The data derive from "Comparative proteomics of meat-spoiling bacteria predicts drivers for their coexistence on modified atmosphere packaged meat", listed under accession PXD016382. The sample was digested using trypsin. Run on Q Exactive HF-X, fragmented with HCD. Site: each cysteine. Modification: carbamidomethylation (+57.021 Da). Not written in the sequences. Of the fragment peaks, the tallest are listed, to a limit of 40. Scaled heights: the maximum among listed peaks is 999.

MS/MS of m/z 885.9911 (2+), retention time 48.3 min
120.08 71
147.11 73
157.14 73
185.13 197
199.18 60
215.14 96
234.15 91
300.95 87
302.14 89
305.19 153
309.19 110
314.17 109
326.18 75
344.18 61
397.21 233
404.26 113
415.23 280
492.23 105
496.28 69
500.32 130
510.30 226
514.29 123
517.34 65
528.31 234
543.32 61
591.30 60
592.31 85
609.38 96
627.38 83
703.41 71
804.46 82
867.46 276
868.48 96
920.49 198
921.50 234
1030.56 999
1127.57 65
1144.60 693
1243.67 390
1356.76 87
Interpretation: LAETLVNPETGEIVASK (confidence 0.99)
Calculated mass: 1769.9411 Da | Backbone bonds with an ion: 12 of 16 | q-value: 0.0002
Fragment assignments: 147.11 y1+, 234.15 y2+, 305.19 y3+, 404.26 y4+, 703.41 y7+, 804.46 y8+, 1030.56 y10+, 1144.60 y11+, 1243.67 y12+, 1356.76 y13+, 185.13 b2+, 314.17 b3+, 415.23 b4+, 528.31 b5+, 627.38 b6+, 500.32 y5-NH3+, 1127.57 y11-NH3+, 397.21 b4-H2O+, 510.30 b5-H2O+, 157.14 a2+, 215.14 int TL, 302.14 int AET, 326.18 int ETL-H2O, 344.18 int ETL